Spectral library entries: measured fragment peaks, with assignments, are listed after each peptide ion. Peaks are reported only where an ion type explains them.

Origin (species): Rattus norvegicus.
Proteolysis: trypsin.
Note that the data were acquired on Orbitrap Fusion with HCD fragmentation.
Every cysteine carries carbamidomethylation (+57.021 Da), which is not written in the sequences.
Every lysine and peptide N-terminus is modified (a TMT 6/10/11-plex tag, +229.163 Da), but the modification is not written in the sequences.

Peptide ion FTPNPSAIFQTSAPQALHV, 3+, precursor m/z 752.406
- 120.081/3222 <Imm-F>
- 157.097/375 <internal PS-CO>
- 167.081/2170 <internal PS-H2O>
- 185.092/442 <internal PS>
- 212.103/1295 <internal PN>
- 226.118/2325 <internal PQ>
- 230.170/2641 <tag ion>
- 237.134/473 <y2-H2O>
- 238.118/1028 <internal PSA-H2O>
- 251.150/671 <internal LH>
- 255.145/3610 <y2>
- 256.129/457 <internal PSA>
- 276.134/770 <internal FQ>
- 297.156/2595 <internal APQ>
- 322.187/453 <internal ALH>
- 368.230/697 <y3>
- 377.239/1476 <b1>
- 410.240/1249 <internal PQAL>
- 439.266/460 <y4>
- 450.292/616 <a2>
- 460.276/493 <b2-H2O>
- 478.286/5214 <b2>
- 547.298/788 <internal PQALH>
- 661.388/1415 <a4>
- 664.377/1863 <y6>
- 672.355/379 <b4-NH3>
- 689.382/9999 <b4>
- 822.445/403 <y8>
- 855.456/765 <b6-H2O>
- 873.466/1267 <b6>
- 916.508/1244 <a7>
- 923.493/531 <y9>
- 926.493/591 <b7-H2O>
- 944.503/3471 <b7>
- 1057.587/811 <b8>
Match confidence: confident, 99%

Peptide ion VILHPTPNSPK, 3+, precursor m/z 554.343
- 171.113/1455 <internal PT-CO>
- 181.097/877 <internal PT-H2O>
- 184.108/438 <internal PN-CO>
- 199.108/499 <internal PT>
- 212.103/1746 <internal PN>
- 230.170/4398 <tag ion>
- 235.119/558 <internal HP>
- 237.168/621 <y2++>
- 251.150/198 <internal LH>
- 271.679/233 <y3-H2O++>
- 281.125/198 <internal PNS-H2O>
- 299.135/884 <internal PNS>
- 301.244/1628 <a1>
- 329.239/4920 <b1>
- 346.737/1600 <b4++>
- 364.235/231 <internal ILH>
- 376.276/3120 <y1>
- 377.719/276 <y5-NH3++>
- 386.232/592 <y5++>
- 386.260/233 <b5-H2O++>
- 414.328/1013 <a2>
- 436.782/458 <b6-H2O++>
- 442.323/9999 <b2>
- 445.787/230 <b6++>
- 473.329/8066 <y2>
- 527.412/1215 <a3>
- 542.350/545 <y3-H2O>
- 560.361/3053 <y3>
- 656.393/235 <y4-H2O>
- 657.377/815 <y4-NH3>
- 664.471/2284 <a4>
- 674.404/2349 <y4>
- 692.466/3510 <b4>
- 754.430/446 <y5-NH3>
- 771.457/3849 <y5>
- 872.504/305 <y6>
- 969.556/272 <y7>
Match confidence: confident, 99%

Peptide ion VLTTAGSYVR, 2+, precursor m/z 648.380
- 136.075/3615 <Imm-Y>
- 158.092/942 <y1-NH3>
- 175.119/4775 <y1>
- 215.139/369 <internal LT>
- 230.170/9999 <tag ion>
- 235.144/800 <internal YV-CO>
- 257.161/1318 <y2-NH3>
- 263.139/387 <internal YV>
- 274.187/579 <y2>
- 301.244/4023 <a1>
- 329.239/4213 <b1>
- 414.328/506 <a2>
- 420.224/666 <y3-NH3>
- 437.250/442 <y3>
- 442.323/2181 <b2>
- 525.360/492 <b3-H2O>
- 543.371/1346 <b3>
- 564.278/292 <y5-NH3>
- 581.304/685 <y5>
- 616.424/329 <a4>
- 626.407/1092 <b4-H2O>
- 644.418/1969 <b4>
- 652.341/849 <y6>
- 697.445/360 <b5-H2O>
- 715.455/1271 <b5>
- 753.388/956 <y7>
- 772.477/2580 <b6>
- 831.513/1237 <a7>
- 841.497/1291 <b7-H2O>
- 854.436/1593 <y8>
- 859.508/2536 <b7>
- 949.512/392 <y9-H2O>
- 967.520/3249 <y9>
- 994.576/636 <a8>
- 1004.560/549 <b8-H2O>
- 1022.569/507 <b8>
Match confidence: confident, 99%

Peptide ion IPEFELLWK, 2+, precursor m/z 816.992
- 120.081/733 <Imm-F>
- 159.092/317 <Imm-W>
- 230.170/9999 <tag ion>
- 315.259/2964 <a1>
- 343.254/2140 <b1>
- 374.171/784 <internal PEF>
- 376.276/2098 <y1>
- 390.202/288 <internal FEL>
- 503.214/1214 <internal PEFE>
- 503.286/675 <internal FELL>
- 562.355/1898 <y2>
- 569.351/371 <b3>
- 616.298/685 <internal PEFEL>
- 675.439/866 <y3>
- 716.420/134 <b4>
- 729.382/248 <internal PEFELL>
- 788.523/496 <y4>
- 845.461/652 <b5>
- 917.565/185 <y5>
- 958.544/612 <b6>
- 1064.634/415 <y6>
- 1193.673/163 <y7>
- 1290.728/958 <y8>
Match confidence: confident, 99%